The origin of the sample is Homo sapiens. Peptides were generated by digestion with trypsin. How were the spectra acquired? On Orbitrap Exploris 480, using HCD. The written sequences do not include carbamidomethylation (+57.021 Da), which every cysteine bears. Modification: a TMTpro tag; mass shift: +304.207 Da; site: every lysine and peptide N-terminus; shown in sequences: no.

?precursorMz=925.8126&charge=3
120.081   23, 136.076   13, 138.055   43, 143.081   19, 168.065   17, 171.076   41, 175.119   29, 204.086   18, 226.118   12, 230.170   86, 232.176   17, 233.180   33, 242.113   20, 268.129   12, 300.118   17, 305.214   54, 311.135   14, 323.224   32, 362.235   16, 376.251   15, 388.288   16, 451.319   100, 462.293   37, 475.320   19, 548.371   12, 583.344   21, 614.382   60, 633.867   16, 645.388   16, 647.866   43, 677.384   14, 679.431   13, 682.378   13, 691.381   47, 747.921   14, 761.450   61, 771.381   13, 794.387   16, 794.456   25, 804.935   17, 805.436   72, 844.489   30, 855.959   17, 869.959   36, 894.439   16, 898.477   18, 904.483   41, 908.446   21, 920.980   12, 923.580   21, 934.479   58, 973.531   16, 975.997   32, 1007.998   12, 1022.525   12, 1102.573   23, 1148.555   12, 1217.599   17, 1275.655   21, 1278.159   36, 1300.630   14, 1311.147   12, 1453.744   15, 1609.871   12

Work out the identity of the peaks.
y_1+ +K 451.32, y_2+ +Y 614.38, y_3+ +F 761.45, b_1+ +A 376.25, b_3+ +KD 923.58, b_3++ 462.29, b_5++ +QN 583.34, b_6++ +E 647.87, b_7++ +S 691.38, b_8++ +L 747.92, b_9+ +D 1609.87, b_9++ 805.44, b_10++ +E 869.96, b_11++ +E 934.48, b_12++ +M[+15.9949] 1008.00, y_4-CH4SO+ 844.49, y_5-CH4SO+ 973.53, y_6-CH4SO+ 1102.57, y_6-H2O+ 1148.56, y_7-CH4SO+ 1217.60, b_7-H2O++ 682.38, precursor-CH4SO+++ 904.48, immonium F 120.08, immonium Y 136.08, intact tag 305.21

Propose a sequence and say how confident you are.
AKDQNESLDEEM[+15.9949]FYK
Confidence: 0.99

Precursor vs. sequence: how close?
Theoretical m/z = 925.8158, thus error = -3.4 ppm.

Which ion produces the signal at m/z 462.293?
The signal at m/z 462.293 is annotated b_3++: the first 3 residues (AKD), charge 2+.

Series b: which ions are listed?
b1, b3, b5, b6, b7, b8, b9, b10, b11 and b12.